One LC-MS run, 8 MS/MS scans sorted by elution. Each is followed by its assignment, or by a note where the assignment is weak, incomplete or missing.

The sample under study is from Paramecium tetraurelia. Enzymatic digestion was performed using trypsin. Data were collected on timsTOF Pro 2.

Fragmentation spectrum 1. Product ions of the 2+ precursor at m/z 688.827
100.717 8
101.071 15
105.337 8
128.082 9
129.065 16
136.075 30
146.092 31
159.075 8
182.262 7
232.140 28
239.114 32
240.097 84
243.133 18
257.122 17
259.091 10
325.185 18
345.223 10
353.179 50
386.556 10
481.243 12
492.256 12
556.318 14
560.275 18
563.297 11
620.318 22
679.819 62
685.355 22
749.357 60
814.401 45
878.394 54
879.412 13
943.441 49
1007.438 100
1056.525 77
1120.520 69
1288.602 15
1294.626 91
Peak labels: 878.394 [y7], 1007.438 [y8], 1120.520 [y9], 257.122 [b2], 239.114 [b2-H2O], 240.097 [b2-NH3], 353.179 [b3-NH3], 481.243 [b4-H2O], 101.071 [a1], 679.819 [p-H2O++], 243.133 [int(IE)]
Best match: QQIEVSQ(+0.98)C(+57.02)DIR [90%]
Residues whose order the peaks leave open: V5-R11

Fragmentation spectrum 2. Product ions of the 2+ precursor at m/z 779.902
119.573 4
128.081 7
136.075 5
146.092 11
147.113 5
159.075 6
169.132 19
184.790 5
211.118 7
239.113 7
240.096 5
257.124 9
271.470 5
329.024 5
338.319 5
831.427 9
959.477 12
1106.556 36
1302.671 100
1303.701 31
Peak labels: 831.427 [y6], 959.477 [y7], 1106.556 [y8], 1302.671 [y10], 257.124 [b2], 239.113 [b2-H2O], 240.096 [b2-NH3]
Best match: QQPVFQQQTLE(+57.02)R [35%]; or other [65%]

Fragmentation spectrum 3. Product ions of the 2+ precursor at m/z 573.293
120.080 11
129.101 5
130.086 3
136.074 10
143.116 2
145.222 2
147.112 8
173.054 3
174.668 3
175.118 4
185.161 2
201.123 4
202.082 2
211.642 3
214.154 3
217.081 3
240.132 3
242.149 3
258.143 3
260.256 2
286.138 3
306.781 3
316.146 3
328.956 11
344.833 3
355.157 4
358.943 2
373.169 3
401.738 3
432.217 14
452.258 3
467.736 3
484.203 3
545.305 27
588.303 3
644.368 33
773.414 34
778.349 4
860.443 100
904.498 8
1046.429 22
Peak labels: 175.118 [y1], 432.217 [y3], 545.305 [y4], 644.368 [y5], 773.414 [y6], 860.443 [y7], 173.054 [b2], 286.138 [b3], 373.169 [b4], 355.157 [b4-H2O], 484.203 [b5-H2O], 258.143 [a3], 201.123 [int(LS)], 214.154 [int(IQ-CO)], 217.081 [int(SE)], 242.149 [int(IQ)], 316.146 [int(SEV)]
Best match: N(+0.98)GLSEVIQER [98%]
Residues whose order the peaks leave open: N1-G2, Q8-E9

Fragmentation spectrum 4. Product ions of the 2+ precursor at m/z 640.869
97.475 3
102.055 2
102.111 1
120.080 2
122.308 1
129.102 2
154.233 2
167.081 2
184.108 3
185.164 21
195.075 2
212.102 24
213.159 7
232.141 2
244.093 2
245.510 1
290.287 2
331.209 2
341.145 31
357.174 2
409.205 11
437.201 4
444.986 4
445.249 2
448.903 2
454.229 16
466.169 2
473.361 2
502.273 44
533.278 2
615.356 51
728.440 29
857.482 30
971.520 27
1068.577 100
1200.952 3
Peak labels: no assignments
Best match: unknown

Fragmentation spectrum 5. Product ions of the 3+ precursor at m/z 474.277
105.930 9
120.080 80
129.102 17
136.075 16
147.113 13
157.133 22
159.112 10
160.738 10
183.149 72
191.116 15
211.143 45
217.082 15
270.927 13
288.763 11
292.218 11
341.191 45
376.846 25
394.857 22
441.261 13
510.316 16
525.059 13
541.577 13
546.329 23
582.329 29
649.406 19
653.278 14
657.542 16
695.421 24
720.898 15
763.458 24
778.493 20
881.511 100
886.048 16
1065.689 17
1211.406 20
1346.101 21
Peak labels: 147.113 [y1], 341.191 [y2], 582.329 [y4], 695.421 [y5], 881.511 [y7], 441.261 [y7++], 546.329 [y9++], 217.082 [b2], 129.102 [y1-H2O]
Best match: ESIPLSVILQH(+57.02)K [90%]
Residues whose order the peaks leave open: E1-S2, P4-L5, S6-V7, L9-Q10

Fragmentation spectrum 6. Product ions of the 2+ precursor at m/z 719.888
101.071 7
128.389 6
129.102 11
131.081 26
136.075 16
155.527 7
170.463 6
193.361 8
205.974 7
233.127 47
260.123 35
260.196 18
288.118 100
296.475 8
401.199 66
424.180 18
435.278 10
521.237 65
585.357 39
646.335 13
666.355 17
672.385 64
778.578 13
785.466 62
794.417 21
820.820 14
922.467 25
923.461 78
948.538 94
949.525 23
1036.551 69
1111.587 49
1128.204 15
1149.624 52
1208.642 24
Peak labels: 260.196 [y2], 585.357 [y5], 672.385 [y6], 785.466 [y7], 948.538 [y8], 1111.587 [y9], 1208.642 [y10], 129.102 [y1-H2O], 646.335 [y11-H2O++], 101.071 [a2], 424.180 [int(PYY)], 136.075 [immonium Y]
Best match: AGTPYYISPEVLK as its M+1 isotope [99%]
Residues whose order the peaks leave open: A1-T3, P9-V11, L12-K13

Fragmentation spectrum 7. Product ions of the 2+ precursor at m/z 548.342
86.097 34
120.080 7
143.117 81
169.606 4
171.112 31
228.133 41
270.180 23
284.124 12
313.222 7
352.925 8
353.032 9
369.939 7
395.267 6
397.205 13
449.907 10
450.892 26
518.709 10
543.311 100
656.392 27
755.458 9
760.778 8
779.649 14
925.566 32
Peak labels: 543.311 [y4], 656.392 [y5], 755.458 [y6], 925.566 [y8], 171.112 [b2], 228.133 [b3], 143.117 [a2], 270.180 [int(VGL)], 284.124 [int(PE(+57.02))], 397.205 [int(IPE(+57.02))], 86.097 [immonium L/I]
Best match: AVGLVIPE(+57.02)IK [70%]; or other [30%]

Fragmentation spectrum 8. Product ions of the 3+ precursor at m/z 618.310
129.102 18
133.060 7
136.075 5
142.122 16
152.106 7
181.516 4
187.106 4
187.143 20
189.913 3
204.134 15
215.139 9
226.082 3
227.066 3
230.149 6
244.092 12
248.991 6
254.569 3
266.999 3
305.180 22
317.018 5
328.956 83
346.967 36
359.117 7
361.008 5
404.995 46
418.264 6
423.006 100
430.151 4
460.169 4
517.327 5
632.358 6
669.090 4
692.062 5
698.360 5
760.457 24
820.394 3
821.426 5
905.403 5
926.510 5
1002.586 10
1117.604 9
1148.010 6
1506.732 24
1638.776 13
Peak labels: no assignments
Best match: unknown